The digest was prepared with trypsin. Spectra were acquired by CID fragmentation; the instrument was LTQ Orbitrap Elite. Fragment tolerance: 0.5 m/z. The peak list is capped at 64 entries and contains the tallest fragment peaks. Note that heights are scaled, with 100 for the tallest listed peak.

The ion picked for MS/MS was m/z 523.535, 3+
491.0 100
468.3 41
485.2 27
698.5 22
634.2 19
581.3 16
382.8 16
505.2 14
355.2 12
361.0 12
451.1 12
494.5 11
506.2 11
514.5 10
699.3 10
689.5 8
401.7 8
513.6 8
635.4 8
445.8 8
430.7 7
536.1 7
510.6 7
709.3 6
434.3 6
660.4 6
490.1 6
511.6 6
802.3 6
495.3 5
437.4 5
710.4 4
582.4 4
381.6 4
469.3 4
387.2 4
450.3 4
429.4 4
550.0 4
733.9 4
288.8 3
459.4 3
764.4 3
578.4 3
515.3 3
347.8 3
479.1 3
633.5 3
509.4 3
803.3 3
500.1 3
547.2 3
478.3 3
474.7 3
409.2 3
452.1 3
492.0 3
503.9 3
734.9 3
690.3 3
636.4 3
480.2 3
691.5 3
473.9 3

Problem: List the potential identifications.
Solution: S(+79.97)MDGYPEQFC(+57.02)VR (0.99)

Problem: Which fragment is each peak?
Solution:
- 355.2: y5(2+)
- 434.3: y3
- 468.3: y7(2+)
- 491.0: precursor-98(3+)
- 494.5: b8(2+)
- 581.3: y4
- 582.4: y4 13C
- 634.2: b5
- 635.4: b5 13C
- 709.3: y5

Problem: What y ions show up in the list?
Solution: y3, y4, y5 and y7.

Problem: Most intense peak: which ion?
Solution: The peak at m/z 491.0 comes from precursor-98(3+), that is, the whole peptide after loss of phosphoric acid.